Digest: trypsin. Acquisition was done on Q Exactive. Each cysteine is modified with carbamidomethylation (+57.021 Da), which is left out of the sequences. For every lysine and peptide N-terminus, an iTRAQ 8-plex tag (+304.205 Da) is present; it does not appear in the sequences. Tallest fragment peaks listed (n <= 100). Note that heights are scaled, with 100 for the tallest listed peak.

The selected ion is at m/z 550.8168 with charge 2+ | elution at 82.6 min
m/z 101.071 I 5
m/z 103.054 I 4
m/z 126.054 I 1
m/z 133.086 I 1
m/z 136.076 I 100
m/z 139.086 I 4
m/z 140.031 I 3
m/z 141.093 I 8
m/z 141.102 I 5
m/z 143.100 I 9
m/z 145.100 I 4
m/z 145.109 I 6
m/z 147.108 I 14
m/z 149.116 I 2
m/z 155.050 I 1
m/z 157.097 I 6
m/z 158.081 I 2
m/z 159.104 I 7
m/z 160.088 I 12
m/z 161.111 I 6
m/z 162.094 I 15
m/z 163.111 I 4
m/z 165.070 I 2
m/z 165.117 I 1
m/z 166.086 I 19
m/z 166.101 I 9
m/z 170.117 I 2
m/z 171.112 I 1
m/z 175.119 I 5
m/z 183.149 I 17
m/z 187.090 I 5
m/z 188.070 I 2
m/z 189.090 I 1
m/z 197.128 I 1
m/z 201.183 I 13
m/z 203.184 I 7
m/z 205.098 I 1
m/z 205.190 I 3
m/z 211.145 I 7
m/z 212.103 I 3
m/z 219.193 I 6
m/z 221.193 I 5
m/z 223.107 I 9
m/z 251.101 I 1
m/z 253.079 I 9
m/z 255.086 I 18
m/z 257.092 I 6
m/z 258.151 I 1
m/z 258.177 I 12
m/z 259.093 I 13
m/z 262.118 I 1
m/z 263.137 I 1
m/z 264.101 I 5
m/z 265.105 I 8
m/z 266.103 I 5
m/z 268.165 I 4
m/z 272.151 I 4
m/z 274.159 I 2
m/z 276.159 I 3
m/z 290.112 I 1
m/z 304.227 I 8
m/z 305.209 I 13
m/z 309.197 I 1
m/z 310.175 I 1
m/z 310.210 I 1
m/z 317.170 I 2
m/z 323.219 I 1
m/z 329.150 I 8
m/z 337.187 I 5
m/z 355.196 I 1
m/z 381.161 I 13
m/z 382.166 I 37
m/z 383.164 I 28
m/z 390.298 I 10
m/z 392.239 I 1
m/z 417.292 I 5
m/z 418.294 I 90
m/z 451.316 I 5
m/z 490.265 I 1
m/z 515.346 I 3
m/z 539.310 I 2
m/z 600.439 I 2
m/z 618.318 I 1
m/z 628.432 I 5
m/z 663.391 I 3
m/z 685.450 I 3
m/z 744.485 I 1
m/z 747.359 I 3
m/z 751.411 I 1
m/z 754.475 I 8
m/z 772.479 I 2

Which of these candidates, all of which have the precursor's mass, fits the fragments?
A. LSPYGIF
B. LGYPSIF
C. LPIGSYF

C, LPIGSYF.

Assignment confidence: fairly confident, 95%
Fragment annotation: {"136.076": "immonium Y", "166.086": "y1", "268.165": "internal-PIG", "305.209": "whole tag", "329.150": "y2", "355.196": "internal-PIGS", "390.298": "a1", "418.294": "b1", "515.346": "b2", "600.439": "a3", "628.432": "b3", "685.450": "b4", "744.485": "a5", "754.475": "b5-H2O", "772.479": "b5"}